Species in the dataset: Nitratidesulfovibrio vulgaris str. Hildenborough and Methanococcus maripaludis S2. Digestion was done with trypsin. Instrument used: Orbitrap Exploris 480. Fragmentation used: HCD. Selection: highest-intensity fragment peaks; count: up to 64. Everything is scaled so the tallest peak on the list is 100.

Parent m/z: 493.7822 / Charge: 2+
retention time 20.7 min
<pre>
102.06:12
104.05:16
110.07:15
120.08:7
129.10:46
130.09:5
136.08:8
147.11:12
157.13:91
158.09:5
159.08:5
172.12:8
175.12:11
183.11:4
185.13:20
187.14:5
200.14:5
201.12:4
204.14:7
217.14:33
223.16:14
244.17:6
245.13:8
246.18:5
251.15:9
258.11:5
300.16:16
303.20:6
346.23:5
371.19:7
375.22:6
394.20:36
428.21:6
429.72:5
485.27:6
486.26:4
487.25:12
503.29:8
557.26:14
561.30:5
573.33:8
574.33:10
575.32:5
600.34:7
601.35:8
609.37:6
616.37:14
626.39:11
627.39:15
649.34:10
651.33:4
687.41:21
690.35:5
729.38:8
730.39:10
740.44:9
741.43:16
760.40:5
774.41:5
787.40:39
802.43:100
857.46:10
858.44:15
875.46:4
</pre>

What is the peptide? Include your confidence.
AIDALQEVK
Conf.: high
Other possibilities: nothing close

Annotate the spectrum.
147.11 → y_1
246.18 → y_2
375.22 → y_3
503.29 → y_4
616.37 → y_5
687.41 → y_6
802.43 → y_7
185.13 → b_2
300.16 → b_3
371.19 → b_4
129.10 → y_1-H2O
130.09 → y_1-NH3
486.26 → y_4-NH3
157.13 → a_2
485.27 → precursor-NH3++
102.06 → imm(E)
Likely also present: KATDAIEVGTGMVGK [z=3] - b_2 200.14, y_2 204.14, y_3 303.20, b_5 487.25, b_6 600.34, y_7 649.34, b_7 729.38